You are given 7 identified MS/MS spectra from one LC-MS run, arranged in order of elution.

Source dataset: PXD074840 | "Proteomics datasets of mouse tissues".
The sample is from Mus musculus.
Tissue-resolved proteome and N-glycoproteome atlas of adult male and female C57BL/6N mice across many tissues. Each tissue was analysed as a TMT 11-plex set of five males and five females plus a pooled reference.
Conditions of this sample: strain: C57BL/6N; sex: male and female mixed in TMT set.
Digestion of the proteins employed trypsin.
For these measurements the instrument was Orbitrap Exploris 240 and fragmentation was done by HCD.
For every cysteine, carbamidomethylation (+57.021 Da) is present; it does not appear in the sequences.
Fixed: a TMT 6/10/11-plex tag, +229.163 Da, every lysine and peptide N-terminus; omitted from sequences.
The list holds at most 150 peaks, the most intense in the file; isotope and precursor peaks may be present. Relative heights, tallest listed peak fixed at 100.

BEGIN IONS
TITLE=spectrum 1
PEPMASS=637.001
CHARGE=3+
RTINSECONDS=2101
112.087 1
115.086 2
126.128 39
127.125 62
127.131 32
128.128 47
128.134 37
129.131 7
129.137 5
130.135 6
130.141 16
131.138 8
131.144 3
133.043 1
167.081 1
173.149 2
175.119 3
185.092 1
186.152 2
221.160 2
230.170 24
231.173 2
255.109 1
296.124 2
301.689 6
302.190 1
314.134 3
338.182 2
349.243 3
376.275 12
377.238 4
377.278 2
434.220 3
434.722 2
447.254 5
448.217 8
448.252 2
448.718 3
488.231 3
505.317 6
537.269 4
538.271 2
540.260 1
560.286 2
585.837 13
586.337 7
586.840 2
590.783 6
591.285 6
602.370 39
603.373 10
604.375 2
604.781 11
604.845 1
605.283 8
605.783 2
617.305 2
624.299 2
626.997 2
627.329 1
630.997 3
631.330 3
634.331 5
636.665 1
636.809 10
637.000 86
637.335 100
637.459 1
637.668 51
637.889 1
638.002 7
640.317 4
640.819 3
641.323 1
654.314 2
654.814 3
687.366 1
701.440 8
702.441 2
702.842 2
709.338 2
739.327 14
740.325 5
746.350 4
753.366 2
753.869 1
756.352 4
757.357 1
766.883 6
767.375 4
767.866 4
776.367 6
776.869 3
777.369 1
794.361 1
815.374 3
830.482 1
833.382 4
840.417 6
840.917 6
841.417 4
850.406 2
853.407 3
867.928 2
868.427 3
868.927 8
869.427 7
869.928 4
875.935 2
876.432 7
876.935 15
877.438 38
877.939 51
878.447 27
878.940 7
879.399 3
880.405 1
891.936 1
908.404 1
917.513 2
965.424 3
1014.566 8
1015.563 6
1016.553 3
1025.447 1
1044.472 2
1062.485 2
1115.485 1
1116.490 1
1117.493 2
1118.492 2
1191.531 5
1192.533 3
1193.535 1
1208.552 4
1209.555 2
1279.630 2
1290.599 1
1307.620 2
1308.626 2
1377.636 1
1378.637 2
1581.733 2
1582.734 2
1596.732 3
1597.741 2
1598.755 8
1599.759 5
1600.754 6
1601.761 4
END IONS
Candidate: FCSDRPSEVPEK (prob. 0.99)
Matched intensity: 68%
Protein match: Acyl-coenzyme A diphosphatase NUDT19 (Nudt19, P11930)
Residues: 258-269
Fragment ions: 112.087 immonium R-17 | 126.128 reporter | 127.125 reporter | 127.131 reporter | 128.128 reporter | 128.134 reporter | 129.131 reporter | 129.137 reporter | 130.135 reporter | 130.141 reporter | 131.138 reporter | 131.144 reporter | 133.043 immonium C(cam) | 230.170 tag ion | 231.173 tag ion isotope | 296.124 PSE-18 internal | 301.689 y3^2 | 302.190 y3^2 isotope | 314.134 PSE internal | 349.243 a1 | 376.275 y1 | 377.238 b1 | 377.278 y1 isotope | 448.217 b5^2 | 448.718 b5^2 isotope | 488.231 b6-17^2 | 505.317 y2 | 537.269 b2 | 538.271 b2 isotope | 540.260 b7^2 | 585.837 y8^2 | 586.337 y8^2 isotope | 586.840 y8^2 2nd isotope | 602.370 y3 | 603.373 y3 isotope | 604.375 y3 2nd isotope | 604.781 b8^2 | 605.283 b8^2 isotope | 605.783 b8^2 2nd isotope | 624.299 b3 | 630.997 prec-18^3 | 631.330 prec-17^3 | 637.000 prec^3 | 637.335 prec^3 isotope | 637.668 prec^3 2nd isotope | 638.002 prec^3 3rd isotope | 654.314 b9^2 | 654.814 b9^2 isotope | 701.440 y4 | 702.441 y4 isotope | 702.842 b10^2 | 739.327 b4 | 740.325 b4 isotope | 766.883 y11^2 | 830.482 y5 | 917.513 y6 | 1014.566 y7 | 1015.563 y7 isotope | 1062.485 b7-17 | 1191.531 b8-17 | 1192.533 b8-17 isotope | 1193.535 b8-17 2nd isotope | 1208.552 b8 | 1209.555 b8 isotope | 1279.630 a9 | 1290.599 b9-17 | 1307.620 b9 | 1308.626 b9 isotope
Apparently also in the isolation window: AGSDGESIGNCPFSQR (3+, m/z 637.63): 175.119 y1 | 560.286 b4 | 617.305 b5 | 634.331 y5 | 746.350 b6 | 794.361 y6 | 833.382 b7 | 908.404 y7 | 965.424 y8

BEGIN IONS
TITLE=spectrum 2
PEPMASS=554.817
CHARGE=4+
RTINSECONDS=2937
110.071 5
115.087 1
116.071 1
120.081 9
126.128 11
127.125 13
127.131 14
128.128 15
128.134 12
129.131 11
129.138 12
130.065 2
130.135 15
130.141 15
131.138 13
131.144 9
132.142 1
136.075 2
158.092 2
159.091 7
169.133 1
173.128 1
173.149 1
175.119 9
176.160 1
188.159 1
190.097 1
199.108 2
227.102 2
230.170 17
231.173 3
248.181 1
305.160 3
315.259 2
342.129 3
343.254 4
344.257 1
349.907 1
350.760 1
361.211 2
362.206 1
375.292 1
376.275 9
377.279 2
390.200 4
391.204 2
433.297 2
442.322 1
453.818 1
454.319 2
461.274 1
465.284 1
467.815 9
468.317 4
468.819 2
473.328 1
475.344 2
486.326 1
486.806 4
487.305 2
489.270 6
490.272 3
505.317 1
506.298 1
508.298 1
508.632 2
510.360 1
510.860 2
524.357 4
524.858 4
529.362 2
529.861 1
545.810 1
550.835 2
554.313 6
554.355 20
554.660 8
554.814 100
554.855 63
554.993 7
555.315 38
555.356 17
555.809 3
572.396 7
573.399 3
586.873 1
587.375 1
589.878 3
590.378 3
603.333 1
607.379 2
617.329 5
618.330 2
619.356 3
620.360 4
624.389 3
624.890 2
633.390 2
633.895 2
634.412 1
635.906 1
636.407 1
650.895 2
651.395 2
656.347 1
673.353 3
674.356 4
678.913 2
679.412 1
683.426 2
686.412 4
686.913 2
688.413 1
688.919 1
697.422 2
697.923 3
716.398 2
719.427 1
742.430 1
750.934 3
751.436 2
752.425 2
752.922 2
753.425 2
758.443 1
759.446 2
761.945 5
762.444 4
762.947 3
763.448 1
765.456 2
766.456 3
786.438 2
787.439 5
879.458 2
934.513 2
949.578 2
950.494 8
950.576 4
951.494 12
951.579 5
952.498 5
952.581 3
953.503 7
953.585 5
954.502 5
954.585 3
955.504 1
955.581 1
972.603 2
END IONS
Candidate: MQQVEASLQPETLRK (prob. 0.99)
Matched intensity: 42%
Fragment ions: 126.128 reporter | 127.125 reporter | 127.131 reporter | 128.128 reporter | 128.134 reporter | 129.131 reporter | 129.138 reporter | 130.135 reporter | 130.141 reporter | 131.138 reporter | 131.144 reporter | 132.142 reporter isotope | 230.170 tag ion | 231.173 tag ion isotope | 361.211 b1 | 376.275 y1 | 377.279 y1 isotope | 461.274 a2 | 486.806 y6^2 | 487.305 y6^2 isotope | 489.270 b2 | 490.272 b2 isotope | 550.835 y7^2 | 554.814 prec^4 | 607.379 y8^2 | 617.329 b3 | 618.330 b3 isotope | 619.356 y14^3 | 650.895 y9^2 | 651.395 y9^2 isotope | 686.412 y10^2 | 686.913 y10^2 isotope | 716.398 b4 | 750.934 y11^2 | 751.436 y11^2 isotope | 972.603 y6

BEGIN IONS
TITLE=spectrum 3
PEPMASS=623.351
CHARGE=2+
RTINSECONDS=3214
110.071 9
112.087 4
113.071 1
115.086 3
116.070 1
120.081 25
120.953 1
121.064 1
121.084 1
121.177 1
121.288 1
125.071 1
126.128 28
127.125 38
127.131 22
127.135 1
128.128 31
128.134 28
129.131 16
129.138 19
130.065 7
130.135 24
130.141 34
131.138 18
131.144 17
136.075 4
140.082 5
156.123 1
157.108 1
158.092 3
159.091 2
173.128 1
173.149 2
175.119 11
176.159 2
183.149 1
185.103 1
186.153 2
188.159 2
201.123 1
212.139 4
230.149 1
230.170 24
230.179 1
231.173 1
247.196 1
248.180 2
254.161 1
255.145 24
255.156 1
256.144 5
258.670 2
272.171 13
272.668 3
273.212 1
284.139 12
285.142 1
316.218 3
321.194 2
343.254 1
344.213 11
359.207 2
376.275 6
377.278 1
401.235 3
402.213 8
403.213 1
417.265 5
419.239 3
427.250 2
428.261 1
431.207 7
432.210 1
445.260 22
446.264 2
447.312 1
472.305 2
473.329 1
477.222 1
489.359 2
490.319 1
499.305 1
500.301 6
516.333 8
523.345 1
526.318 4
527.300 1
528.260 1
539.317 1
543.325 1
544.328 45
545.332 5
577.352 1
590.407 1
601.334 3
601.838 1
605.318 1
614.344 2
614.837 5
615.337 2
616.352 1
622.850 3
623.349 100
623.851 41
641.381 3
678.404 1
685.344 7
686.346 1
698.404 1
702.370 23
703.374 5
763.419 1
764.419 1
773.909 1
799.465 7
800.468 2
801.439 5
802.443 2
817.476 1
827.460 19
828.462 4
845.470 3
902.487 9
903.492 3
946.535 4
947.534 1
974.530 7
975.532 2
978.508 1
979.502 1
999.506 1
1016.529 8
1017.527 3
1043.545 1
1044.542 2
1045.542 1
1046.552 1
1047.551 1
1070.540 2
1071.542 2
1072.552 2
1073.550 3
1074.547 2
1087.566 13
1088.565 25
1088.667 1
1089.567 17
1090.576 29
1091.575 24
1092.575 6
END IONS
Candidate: NTVPWFPR (prob. 0.99)
Matched intensity: 75%
Protein match: Phenylalanine-4-hydroxylase (Pah, P16331)
Residues: 116-123
Fragment ions: 112.087 immonium R-17 | 120.081 immonium F | 121.084 immonium F isotope | 126.128 reporter | 127.125 reporter | 127.131 reporter | 127.135 reporter | 128.128 reporter | 128.134 reporter | 129.131 reporter | 129.138 reporter | 130.135 reporter | 130.141 reporter | 131.138 reporter | 131.144 reporter | 157.108 y1-18 | 158.092 y1-17 | 159.091 immonium W | 173.128 TV-28 internal | 175.119 y1 | 201.123 TV internal | 230.170 tag ion | 231.173 tag ion isotope | 254.161 y2-18 | 255.145 y2-17 | 256.144 PW-28 internal | 272.171 y2 | 284.139 PW internal | 285.142 PW internal isotope | 316.218 a1 | 344.213 b1 | 402.213 y3-17 | 403.213 y3-17 isotope | 417.265 a2 | 419.239 y3 | 427.250 b2-18 | 431.207 PWF internal | 432.210 PWF internal isotope | 445.260 b2 | 446.264 b2 isotope | 516.333 a3 | 526.318 b3-18 | 527.300 b3-17 | 528.260 PWFP internal | 544.328 b3 | 545.332 b3 isotope | 605.318 y4 | 614.344 prec-18^2 | 614.837 prec-17^2 | 615.337 prec-17^2 isotope | 623.349 prec^2 | 623.851 prec^2 isotope | 641.381 b4 | 685.344 y5-17 | 686.346 y5-17 isotope | 702.370 y5 | 703.374 y5 isotope | 799.465 a5 | 800.468 a5 isotope | 801.439 y6 | 802.443 y6 isotope | 827.460 b5 | 828.462 b5 isotope | 902.487 y7 | 903.492 y7 isotope | 946.535 a6 | 947.534 a6 isotope | 974.530 b6 | 975.532 b6 isotope

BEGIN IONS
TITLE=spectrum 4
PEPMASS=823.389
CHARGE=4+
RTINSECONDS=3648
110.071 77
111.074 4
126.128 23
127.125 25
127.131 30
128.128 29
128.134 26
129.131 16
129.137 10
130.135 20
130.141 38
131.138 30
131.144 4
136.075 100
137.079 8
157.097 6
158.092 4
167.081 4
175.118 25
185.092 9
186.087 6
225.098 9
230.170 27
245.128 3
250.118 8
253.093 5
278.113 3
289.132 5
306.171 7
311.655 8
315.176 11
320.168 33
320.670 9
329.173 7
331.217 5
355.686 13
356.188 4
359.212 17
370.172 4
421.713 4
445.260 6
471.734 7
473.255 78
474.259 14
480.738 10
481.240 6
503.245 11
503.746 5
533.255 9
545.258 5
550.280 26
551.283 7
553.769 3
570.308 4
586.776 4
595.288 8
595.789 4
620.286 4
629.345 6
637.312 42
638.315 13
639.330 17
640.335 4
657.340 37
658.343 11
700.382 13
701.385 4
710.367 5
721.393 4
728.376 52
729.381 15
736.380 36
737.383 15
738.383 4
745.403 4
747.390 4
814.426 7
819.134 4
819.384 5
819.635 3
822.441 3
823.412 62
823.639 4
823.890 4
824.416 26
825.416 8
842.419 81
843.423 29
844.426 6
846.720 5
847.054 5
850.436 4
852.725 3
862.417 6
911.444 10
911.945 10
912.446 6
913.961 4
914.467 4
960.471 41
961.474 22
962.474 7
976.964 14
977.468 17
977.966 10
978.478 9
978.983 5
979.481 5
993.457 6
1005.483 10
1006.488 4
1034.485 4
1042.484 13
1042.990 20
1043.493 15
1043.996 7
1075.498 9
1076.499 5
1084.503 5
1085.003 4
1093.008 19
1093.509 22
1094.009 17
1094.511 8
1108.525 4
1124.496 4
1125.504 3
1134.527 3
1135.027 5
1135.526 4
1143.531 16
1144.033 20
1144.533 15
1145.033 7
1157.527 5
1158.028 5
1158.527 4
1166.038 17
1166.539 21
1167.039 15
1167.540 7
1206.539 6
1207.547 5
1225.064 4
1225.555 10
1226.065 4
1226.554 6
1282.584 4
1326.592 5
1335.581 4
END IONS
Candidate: ENPSANYTTMMKEEMDHSVSPFMR (prob. 0.99)
Matched intensity: 84%
Protein match: Sulfotransferase 1 family member D1 (Sult1d1, Q3UZZ6)
Residues: 234-257
Fragment ions: 110.071 immonium H | 111.074 immonium H isotope | 126.128 reporter | 127.125 reporter | 127.131 reporter | 128.128 reporter | 128.134 reporter | 129.131 reporter | 129.137 reporter | 130.135 reporter | 130.141 reporter | 131.138 reporter | 131.144 reporter | 136.075 immonium Y | 137.079 immonium Y isotope | 157.097 PS-28 internal | 158.092 y1-17 | 167.081 PS-18 internal | 175.118 y1 | 185.092 PS internal | 186.087 AN internal | 225.098 HS internal | 230.170 tag ion | 245.128 PF internal | 250.118 NY-28 internal | 253.093 DH internal | 278.113 NY internal | 289.132 y2-17 | 331.217 a1 | 359.212 b1 | 370.172 NPSA internal | 445.260 a2 | 471.734 y8-18^2 | 473.255 b2 | 474.259 b2 isotope | 480.738 y8^2 | 481.240 y8^2 isotope | 533.255 y4-17 | 550.280 y4 | 551.283 y4 isotope | 570.308 b3 | 620.286 y5-17 | 629.345 a4 | 637.312 y5 | 638.315 y5 isotope | 639.330 b4-18 | 640.335 b4-18 isotope | 657.340 b4 | 658.343 b4 isotope | 700.382 a5 | 701.385 a5 isotope | 710.367 b5-18 | 721.393 TMMK internal | 728.376 b5 | 729.381 b5 isotope | 736.380 y6 | 737.383 y6 isotope | 738.383 y6 2nd isotope | 747.390 MKEE internal | 814.426 a6 | 819.134 prec-17^4 | 819.384 prec-17^4 isotope | 819.635 prec-17^4 2nd isotope | 842.419 b6 | 843.423 b6 isotope | 844.426 b6 2nd isotope | 911.444 y13^2 | 911.945 y13^2 isotope | 912.446 y13^2 2nd isotope | 913.961 b12^2 | 914.467 b12^2 isotope | 960.471 y8 | 961.474 y8 isotope | 962.474 y8 2nd isotope | 976.964 y14^2 | 977.468 y14^2 isotope | 977.966 y14^2 2nd isotope | 1005.483 b7 | 1006.488 b7 isotope | 1042.484 y15^2 | 1042.990 y15^2 isotope | 1043.493 y15^2 2nd isotope | 1043.996 y15^2 3rd isotope | 1075.498 y9 | 1076.499 y9 isotope | 1084.503 y16-17^2 | 1085.003 y16-17^2 isotope | 1093.008 y16^2 | 1093.509 y16^2 isotope | 1094.009 y16^2 2nd isotope | 1094.511 y16^2 3rd isotope | 1108.525 b15^2 | 1134.527 y17-18^2 | 1135.027 y17-18^2 isotope | 1135.526 y17-18^2 2nd isotope | 1143.531 y17^2 | 1144.033 y17^2 isotope | 1144.533 y17^2 2nd isotope | 1145.033 y17^2 3rd isotope | 1157.527 b16-17^2 | 1158.028 b16-17^2 isotope | 1158.527 b16-17^2 2nd isotope | 1166.038 b16^2 | 1166.539 b16^2 isotope | 1167.039 b16^2 2nd isotope | 1167.540 b16^2 3rd isotope | 1206.539 y10 | 1207.547 y10 isotope | 1225.064 y18^2 | 1225.555 b17-18^2 | 1226.065 b17-18^2 isotope | 1335.581 y11

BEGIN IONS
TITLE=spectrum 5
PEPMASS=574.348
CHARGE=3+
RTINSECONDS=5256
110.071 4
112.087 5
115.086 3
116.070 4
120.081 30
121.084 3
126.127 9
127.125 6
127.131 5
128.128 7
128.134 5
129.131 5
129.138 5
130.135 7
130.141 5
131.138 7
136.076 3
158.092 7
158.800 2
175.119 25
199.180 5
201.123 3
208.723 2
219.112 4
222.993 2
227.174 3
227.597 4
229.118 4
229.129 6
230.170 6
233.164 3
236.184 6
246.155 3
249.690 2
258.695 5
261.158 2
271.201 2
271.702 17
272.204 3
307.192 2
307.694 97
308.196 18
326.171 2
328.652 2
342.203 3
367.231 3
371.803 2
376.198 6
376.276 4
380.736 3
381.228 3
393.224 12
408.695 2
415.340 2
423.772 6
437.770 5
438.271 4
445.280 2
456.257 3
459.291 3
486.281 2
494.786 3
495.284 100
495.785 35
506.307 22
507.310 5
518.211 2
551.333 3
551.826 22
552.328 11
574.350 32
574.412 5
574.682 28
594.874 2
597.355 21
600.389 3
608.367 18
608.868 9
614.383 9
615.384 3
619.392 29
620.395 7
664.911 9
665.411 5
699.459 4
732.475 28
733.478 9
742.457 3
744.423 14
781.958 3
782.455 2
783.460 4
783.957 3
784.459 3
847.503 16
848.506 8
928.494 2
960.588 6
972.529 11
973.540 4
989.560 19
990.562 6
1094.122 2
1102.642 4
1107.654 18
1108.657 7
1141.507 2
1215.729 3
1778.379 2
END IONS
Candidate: RLDFLDILLFAR (prob. 0.99)
Matched intensity: 86%
Fragment ions: 112.087 immonium R-17 | 120.081 immonium F | 121.084 immonium F isotope | 126.127 reporter | 127.125 reporter | 127.131 reporter | 128.128 reporter | 128.134 reporter | 129.131 reporter | 129.138 reporter | 130.135 reporter | 130.141 reporter | 131.138 reporter | 158.092 y1-17 | 175.119 y1 | 199.180 IL-28 internal | 201.123 LD-28 internal | 219.112 FA internal | 227.174 IL internal | 229.118 LD internal | 229.129 y2-17 | 230.170 tag ion | 233.164 FL-28 internal | 246.155 y2 | 261.158 FL internal | 307.694 b3^2 | 308.196 b3^2 isotope | 342.203 LDI internal | 376.198 y3-17 | 381.228 b4^2 | 393.224 y3 | 437.770 b5^2 | 438.271 b5^2 isotope | 445.280 LLFA internal | 486.281 b6-18^2 | 495.284 b6^2 | 495.785 b6^2 isotope | 506.307 y4 | 507.310 y4 isotope | 551.826 b7^2 | 552.328 b7^2 isotope | 574.350 prec^3 | 574.682 prec^3 isotope | 597.355 b3-17 | 608.367 b8^2 | 608.868 b8^2 isotope | 614.383 b3 | 615.384 b3 isotope | 619.392 y5 | 620.395 y5 isotope | 664.911 b9^2 | 665.411 b9^2 isotope | 732.475 y6 | 733.478 y6 isotope | 744.423 b4-17 | 847.503 y7 | 848.506 y7 isotope | 960.588 y8 | 972.529 b6-17 | 973.540 b6-17 isotope | 989.560 b6 | 990.562 b6 isotope | 1102.642 b7 | 1107.654 y9 | 1108.657 y9 isotope | 1215.729 b8

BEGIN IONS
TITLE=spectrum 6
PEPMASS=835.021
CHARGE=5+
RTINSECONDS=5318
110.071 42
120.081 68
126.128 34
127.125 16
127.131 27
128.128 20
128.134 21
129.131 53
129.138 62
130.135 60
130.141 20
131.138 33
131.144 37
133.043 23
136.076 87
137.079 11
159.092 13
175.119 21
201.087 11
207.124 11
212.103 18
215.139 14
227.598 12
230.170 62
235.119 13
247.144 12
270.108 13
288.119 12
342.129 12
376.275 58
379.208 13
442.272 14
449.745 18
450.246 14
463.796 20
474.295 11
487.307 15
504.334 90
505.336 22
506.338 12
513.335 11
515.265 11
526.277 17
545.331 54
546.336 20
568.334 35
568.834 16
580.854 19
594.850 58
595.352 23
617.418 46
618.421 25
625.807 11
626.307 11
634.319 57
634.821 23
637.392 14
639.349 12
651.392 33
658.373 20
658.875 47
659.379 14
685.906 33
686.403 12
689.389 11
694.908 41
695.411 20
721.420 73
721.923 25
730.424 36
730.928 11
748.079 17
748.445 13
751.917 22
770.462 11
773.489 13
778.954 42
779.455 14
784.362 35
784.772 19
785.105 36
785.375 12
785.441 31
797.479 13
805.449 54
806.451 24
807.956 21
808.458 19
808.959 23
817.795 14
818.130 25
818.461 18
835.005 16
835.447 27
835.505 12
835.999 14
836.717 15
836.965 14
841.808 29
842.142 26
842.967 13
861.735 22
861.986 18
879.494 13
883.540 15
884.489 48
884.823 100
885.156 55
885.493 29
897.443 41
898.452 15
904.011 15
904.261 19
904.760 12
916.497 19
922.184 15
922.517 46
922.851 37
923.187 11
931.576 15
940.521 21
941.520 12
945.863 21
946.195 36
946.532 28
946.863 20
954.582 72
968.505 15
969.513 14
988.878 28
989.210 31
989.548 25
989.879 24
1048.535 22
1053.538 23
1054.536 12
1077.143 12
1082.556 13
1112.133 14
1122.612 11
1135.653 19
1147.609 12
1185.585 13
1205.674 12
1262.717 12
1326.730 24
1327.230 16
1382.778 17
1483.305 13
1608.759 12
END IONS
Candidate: MLAPYYNQGYFLIEEGSKPEDVDGVLEEFGFR (prob. 0.90)
Matched intensity: 31%
Protein match: Peroxisomal bifunctional enzyme (Ehhadh, Q9DBM2)
Residues: 479-510
Fragment ions: 120.081 immonium F | 126.128 reporter | 127.125 reporter | 127.131 reporter | 128.128 reporter | 128.134 reporter | 129.131 reporter | 129.138 reporter | 130.135 reporter | 130.141 reporter | 131.138 reporter | 131.144 reporter | 136.076 immonium Y | 137.079 immonium Y isotope | 175.119 y1 | 230.170 tag ion | 342.129 PED internal | 379.208 y3 | 474.295 b2 | 526.277 y4 | 545.331 b3 | 546.336 b3 isotope | 625.807 y11-17^2 | 626.307 y11-17^2 isotope | 634.319 y11^2 | 634.821 y11^2 isotope | 784.362 y6 | 805.449 b5 | 806.451 b5 isotope | 897.443 y7 | 898.452 y7 isotope | 940.521 a6 | 941.520 a6 isotope | 968.505 b6 | 969.513 b6 isotope | 1053.538 y9 | 1054.536 y9 isotope | 1082.556 b7 | 1608.759 y14

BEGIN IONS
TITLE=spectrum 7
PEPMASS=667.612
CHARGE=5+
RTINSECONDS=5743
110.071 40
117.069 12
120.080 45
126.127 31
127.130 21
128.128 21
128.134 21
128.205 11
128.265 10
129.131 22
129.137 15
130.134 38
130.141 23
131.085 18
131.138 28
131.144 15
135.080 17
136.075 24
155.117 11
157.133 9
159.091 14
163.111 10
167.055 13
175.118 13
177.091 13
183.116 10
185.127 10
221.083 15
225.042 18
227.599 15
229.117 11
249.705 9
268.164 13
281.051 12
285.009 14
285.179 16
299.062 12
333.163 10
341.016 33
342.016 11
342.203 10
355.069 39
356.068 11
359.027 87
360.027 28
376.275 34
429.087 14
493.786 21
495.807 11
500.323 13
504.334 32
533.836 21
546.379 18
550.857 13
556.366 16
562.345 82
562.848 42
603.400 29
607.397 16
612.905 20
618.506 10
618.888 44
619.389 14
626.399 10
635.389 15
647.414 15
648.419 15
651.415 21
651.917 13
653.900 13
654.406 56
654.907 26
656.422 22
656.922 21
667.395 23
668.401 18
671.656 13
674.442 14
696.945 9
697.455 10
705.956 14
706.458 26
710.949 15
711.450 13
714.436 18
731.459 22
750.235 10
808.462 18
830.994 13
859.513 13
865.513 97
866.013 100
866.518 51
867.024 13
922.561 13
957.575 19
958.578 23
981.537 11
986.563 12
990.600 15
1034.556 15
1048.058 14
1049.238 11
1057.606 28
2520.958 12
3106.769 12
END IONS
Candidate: SVKPQILSVFGDIALAIGGEFKK (prob. 0.99)
Matched intensity: 46%
Protein match: Importin subunit beta-1 (Kpnb1, P70168)
Residues: 708-730
Fragment ions: 120.080 immonium F | 126.127 reporter | 127.130 reporter | 128.128 reporter | 128.134 reporter | 129.131 reporter | 129.137 reporter | 130.134 reporter | 130.141 reporter | 131.138 reporter | 131.144 reporter | 376.275 y1 | 533.836 y5^2 | 556.366 b6^2 | 562.345 y6^2 | 562.848 y6^2 isotope | 612.905 b7^2 | 618.888 y7^2 | 619.389 y7^2 isotope | 647.414 b8-18^2 | 654.406 y8^2 | 654.907 y8^2 isotope | 656.422 b8^2 | 656.922 b8^2 isotope | 696.945 b9-18^2 | 705.956 b9^2 | 710.949 y9^2 | 711.450 y9^2 isotope | 865.513 b12^2 | 866.013 b12^2 isotope | 866.518 b12^2 2nd isotope | 867.024 b12^2 3rd isotope | 957.575 b14^2